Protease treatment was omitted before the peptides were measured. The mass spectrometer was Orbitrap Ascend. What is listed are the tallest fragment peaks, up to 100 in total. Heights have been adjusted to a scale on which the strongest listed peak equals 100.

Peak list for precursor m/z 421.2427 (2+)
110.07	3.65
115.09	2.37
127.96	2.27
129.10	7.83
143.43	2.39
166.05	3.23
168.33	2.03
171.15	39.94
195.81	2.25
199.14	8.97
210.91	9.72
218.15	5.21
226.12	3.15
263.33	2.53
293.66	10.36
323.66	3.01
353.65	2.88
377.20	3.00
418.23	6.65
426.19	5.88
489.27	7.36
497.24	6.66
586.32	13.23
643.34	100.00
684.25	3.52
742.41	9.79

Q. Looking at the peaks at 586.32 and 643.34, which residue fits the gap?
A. The gap comes to 57.02. The residue that fits is glycine (G), residue mass 57.02.

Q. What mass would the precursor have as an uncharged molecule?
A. Mass (neutral) 840.471 Da, computed as (m/z − 1.00728) × 2.

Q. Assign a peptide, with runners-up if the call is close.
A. VVGPAAEAK
Match confidence: 0.99
Not ruled out: none found

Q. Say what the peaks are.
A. 218.15 (y2) | 418.23 (y4) | 489.27 (y5) | 586.32 (y6) | 293.66 (y6++) | 643.34 (y7) | 742.41 (y8) | 199.14 (b2) | 129.10 (y1-H2O) | 171.15 (a2) | 226.12 (GPA internal)

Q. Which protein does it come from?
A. Zinc finger protein 296 (ZNF296, Q8WUU4), residues 209 to 217.

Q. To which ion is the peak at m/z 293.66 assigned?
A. The signal at m/z 293.66 corresponds to y6++, namely the last 6 residues (PAAEAK), charge 2+.

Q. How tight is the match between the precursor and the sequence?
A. Calculated m/z 421.2425 implies an error of +0.4 ppm.

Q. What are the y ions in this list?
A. y2, y4, y5, y6, y7 and y8.